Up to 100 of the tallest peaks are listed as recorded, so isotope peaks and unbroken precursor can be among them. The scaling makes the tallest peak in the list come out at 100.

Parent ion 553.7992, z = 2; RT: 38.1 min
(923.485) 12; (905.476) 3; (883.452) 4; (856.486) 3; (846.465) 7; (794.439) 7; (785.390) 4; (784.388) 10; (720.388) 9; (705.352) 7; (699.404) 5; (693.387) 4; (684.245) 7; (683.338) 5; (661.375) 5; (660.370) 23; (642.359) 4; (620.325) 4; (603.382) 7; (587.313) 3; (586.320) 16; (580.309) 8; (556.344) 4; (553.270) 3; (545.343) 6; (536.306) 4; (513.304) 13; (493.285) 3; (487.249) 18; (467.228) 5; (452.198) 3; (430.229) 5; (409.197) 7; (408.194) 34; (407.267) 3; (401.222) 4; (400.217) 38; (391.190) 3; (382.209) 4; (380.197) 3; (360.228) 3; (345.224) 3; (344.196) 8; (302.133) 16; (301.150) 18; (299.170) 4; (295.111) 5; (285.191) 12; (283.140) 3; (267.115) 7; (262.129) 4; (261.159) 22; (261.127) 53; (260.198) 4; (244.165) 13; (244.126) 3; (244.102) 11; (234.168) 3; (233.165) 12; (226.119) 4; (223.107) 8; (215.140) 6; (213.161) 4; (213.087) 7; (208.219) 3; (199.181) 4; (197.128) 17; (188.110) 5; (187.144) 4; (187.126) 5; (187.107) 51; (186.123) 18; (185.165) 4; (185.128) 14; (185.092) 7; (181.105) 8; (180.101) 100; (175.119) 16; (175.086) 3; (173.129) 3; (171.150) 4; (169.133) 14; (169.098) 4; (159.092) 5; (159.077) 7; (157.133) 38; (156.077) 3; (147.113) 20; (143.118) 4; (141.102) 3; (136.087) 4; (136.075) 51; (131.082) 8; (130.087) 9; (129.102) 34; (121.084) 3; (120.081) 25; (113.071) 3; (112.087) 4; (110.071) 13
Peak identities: 187.107 = y2, 302.133 = y3, 430.229 = y4, 487.249 = y5, 244.126 = y5(2+), 586.320 = y6, 699.404 = y7, 846.465 = y8, 261.127 = b2, 408.194 = b3, 169.098 = y2-H2O, 197.128 = b2-CH4SO, 344.196 = b3-CH4SO, 556.344 = b5-CH4SO, 856.486 = b8-CH4SO, 380.197 = a3, 285.191 = int VGK, 301.150 = int GKD, 360.228 = int FIV, 400.217 = int VGKD, 120.081 = immonium F, 121.084 = immonium F M+1, 188.110 = y2 M+1, 262.129 = b2 M+1, 401.222 = int VGKD M+1, 409.197 = b3 M+1
Peptide matches: {"LM[Oxidation]FIVGKDPA": 0.99}
Molecular formula: C51H83N11O14S
Calculated mass: 1105.5842 Da
Mass error: -0.3 ppm
Matched intensity: 34%
Observed mass: 1105.584 Da
Cleavage: one end was not made by the enzyme
Order taken from the database: L1-M2, P9-A10

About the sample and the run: Enzyme used for proteolysis: trypsin. Fragment spectra were generated by HCD and measured on Q Exactive.